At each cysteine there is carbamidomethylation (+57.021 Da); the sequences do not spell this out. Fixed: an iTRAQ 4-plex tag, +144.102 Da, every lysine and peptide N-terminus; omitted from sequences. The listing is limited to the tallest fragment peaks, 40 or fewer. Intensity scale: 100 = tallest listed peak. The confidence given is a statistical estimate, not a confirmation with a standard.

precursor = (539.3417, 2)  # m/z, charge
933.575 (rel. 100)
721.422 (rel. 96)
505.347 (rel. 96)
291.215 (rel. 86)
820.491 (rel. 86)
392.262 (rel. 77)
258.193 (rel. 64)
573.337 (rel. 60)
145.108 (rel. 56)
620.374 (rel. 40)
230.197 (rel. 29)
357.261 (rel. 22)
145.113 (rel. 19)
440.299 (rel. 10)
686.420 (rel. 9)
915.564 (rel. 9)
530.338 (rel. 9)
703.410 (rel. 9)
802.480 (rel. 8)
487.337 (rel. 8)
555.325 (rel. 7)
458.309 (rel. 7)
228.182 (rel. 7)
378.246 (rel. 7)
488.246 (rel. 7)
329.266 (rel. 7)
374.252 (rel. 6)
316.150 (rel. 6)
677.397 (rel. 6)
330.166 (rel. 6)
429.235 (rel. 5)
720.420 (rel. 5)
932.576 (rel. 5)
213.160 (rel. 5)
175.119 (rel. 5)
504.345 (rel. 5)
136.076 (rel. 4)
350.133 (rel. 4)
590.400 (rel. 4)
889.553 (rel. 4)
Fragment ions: y(1) 291.215, y(2) 392.262, y(3) 505.347, y(4) 620.374, y(5) 721.422, y(6) 820.491, b(1) 258.193, b(2) 357.261, b(3) 458.309, b(4) 573.337, b(5) 686.420, y(2)-H2O 374.252, y(3)-H2O 487.337, y(5)-H2O 703.410, y(6)-H2O 802.480, b(3)-H2O 440.299, b(4)-H2O 555.325, a(1) 230.197, a(2) 329.266, prec-H2O++ 530.338, int. VTD 316.150, int. TDL 330.166, int. VTDL 429.235, whole tag 145.108
Top candidate: LVTDLTK (0.99)
Molecular formula: C43[13C]6H88N10[15N]2O14; Calculated monoisotopic mass: 1076.6685 Da; Mass error: +0.3 ppm; Neutral mass: 1076.669 Da

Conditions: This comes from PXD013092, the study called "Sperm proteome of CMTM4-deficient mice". Species of origin: Mus musculus. Experimental condition: material: sperm; itraq mix: Cmtm4 knockout and wild type. Protein digestion was performed with trypsin. Spectrometer: Q Exactive.